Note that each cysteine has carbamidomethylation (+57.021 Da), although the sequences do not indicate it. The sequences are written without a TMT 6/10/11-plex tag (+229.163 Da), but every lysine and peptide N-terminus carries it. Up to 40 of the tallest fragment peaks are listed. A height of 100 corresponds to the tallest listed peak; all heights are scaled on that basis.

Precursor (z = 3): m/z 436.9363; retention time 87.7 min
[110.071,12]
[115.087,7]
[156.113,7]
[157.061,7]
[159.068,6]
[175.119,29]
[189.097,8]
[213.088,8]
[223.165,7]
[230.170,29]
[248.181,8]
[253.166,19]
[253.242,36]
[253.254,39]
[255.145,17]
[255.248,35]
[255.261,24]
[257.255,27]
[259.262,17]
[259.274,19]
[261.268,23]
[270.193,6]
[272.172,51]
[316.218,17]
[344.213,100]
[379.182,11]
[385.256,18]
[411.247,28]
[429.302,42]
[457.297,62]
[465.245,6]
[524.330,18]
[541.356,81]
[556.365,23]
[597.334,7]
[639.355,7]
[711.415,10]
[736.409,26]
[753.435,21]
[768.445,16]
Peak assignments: b(1) at 344.213; y(4) at 541.356; b(2) at 457.297; y(2) at 272.172; a(2) at 429.302; tag ion at 230.170; y(1) at 175.119; y(3)-NH3 at 411.247; y(6)-NH3 at 736.409; b(3) at 556.365; y(6) at 753.435; y(4)-NH3 at 524.330; a(1) at 316.218; y(2)-NH3 at 255.145; b(5) at 768.445; internal PD at 213.088; y(5)-NH3 at 639.355; internal IR at 270.193
ID: NIVPDIRPR (confidence 99%)
Precursor error: -0.4 ppm

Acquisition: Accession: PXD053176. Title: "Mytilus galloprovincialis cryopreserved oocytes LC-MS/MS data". Organism of origin: Mytilus galloprovincialis. Experimental condition: material: oocytes; multiplexed conditions: seawater control, DMSO 1.5 M, ethylene glycol 1.5 M, each cryoprotectant with flash freezing or monitored slow freezing; fraction: 6. The sample was digested using trypsin. Data acquired on LTQ Orbitrap Elite.